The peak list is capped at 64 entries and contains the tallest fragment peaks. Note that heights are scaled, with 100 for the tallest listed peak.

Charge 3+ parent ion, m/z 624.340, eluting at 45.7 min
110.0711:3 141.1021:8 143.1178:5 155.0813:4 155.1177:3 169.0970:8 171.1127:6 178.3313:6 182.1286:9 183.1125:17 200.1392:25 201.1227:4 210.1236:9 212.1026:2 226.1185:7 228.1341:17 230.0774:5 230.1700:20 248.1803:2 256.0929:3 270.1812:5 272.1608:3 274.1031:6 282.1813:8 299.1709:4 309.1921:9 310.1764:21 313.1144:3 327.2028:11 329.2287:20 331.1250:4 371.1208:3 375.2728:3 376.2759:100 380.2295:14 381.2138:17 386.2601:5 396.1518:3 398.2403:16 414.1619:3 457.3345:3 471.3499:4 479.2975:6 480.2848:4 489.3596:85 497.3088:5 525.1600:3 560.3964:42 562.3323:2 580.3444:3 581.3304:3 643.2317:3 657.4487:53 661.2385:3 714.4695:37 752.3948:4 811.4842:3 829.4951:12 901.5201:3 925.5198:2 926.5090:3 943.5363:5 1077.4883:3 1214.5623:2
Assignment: QVVAVTGDGTNDGPALK[+229.1629]
How sure: 99%
Mods: a TMT 6/10/11-plex tag on K17 | Share of listed intensity explained: 90%
Peak assignments:
m/z 376.2759: y(1)
m/z 489.3596: y(2)
m/z 657.4487: y(4)
m/z 560.3964: y(3)
m/z 714.4695: y(5)
m/z 200.1392: a(2)
m/z 310.1764: b(3)-NH3
m/z 329.2287: y(4)^2+
m/z 230.1700: intact tag
m/z 228.1341: b(2)
m/z 183.1125: int(VT-H2O)
m/z 381.2138: b(4)-NH3
m/z 398.2403: b(4)
m/z 380.2295: b(4)-H2O
m/z 829.4951: y(6)
m/z 327.2028: b(3)
m/z 210.1236: b(2)-H2O
m/z 309.1921: b(3)-H2O
m/z 141.1021: int(PA-CO)
m/z 282.1813: int(PAL)
m/z 169.0970: int(PA)
m/z 226.1185: int(GPA)
m/z 479.2975: b(5)-H2O
m/z 274.1031: int(TGD)
m/z 171.1127: int(VA)
m/z 143.1178: int(VA-CO)
m/z 497.3088: b(5)
m/z 943.5363: y(7)
m/z 270.1812: int(VVA)
m/z 230.0774: int(ND)
m/z 471.3499: y(2)-H2O
m/z 752.3948: b(8)-H2O
m/z 155.0813: int(GP)
m/z 201.1227: int(VT)
m/z 480.2848: b(5)-NH3
m/z 331.1250: int(TND)
m/z 811.4842: y(6)-H2O
m/z 581.3304: b(6)-NH3
m/z 313.1144: int(TND-H2O)
m/z 272.1608: int(AVT)
m/z 926.5090: y(7)-NH3
m/z 256.0929: int(TGD-H2O)
m/z 580.3444: b(6)-H2O
m/z 1214.5623: b(13)

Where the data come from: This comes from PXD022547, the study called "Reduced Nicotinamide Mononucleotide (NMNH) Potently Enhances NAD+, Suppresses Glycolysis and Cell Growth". The origin of the sample is Homo sapiens. Sample details: material: cultured cells. The digesting enzyme was trypsin. Peptides were fragmented with HCD and the spectra were recorded on Orbitrap Fusion Lumos.